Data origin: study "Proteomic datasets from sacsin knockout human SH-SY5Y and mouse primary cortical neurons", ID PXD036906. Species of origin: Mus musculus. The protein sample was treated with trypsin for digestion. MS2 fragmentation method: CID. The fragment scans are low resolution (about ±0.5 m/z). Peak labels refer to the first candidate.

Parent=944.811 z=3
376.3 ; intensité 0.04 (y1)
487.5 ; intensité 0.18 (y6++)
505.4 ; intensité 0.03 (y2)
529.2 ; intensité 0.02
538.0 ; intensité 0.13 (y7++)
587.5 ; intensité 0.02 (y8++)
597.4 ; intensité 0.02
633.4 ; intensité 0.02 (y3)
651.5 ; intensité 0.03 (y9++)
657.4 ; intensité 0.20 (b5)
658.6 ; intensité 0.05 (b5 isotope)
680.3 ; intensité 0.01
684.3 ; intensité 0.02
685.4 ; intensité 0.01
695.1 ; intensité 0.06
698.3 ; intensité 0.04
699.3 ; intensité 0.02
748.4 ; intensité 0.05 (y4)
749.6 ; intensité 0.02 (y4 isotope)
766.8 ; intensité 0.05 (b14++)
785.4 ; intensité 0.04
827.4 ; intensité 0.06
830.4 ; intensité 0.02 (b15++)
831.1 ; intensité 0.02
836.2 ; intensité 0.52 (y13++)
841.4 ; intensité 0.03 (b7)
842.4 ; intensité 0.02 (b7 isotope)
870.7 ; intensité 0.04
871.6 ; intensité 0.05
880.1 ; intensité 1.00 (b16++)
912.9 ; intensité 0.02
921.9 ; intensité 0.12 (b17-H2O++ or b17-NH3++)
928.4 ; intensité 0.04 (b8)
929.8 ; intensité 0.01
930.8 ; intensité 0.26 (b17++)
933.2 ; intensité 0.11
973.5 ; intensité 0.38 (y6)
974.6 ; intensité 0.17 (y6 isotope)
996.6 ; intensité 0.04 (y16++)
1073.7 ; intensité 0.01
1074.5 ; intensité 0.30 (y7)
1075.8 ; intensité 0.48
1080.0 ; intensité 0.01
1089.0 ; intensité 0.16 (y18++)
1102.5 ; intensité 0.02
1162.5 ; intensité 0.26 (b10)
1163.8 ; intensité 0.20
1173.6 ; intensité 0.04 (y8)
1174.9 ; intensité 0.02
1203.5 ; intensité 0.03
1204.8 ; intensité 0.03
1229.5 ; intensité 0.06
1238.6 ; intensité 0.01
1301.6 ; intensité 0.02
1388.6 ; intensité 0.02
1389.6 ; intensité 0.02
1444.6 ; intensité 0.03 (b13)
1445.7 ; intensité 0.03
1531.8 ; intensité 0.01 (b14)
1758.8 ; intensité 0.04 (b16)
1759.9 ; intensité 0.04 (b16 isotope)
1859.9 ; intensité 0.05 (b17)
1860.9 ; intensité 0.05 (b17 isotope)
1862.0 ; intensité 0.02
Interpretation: [TMT6plex]-QGGGQPSSFSPGQSQVTPQDQEK[TMT6plex]
Estimated confidence: very strong
Also possible: none
Molecular formula: C114[13C]8H192N32[15N]2O43
Monoisotopic mass: 2831.4092 Da
Explained intensity: 74%
Bond coverage: 13 of 22
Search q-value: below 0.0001
Protein's organism: Mus musculus
Observed mass: 2831.411 Da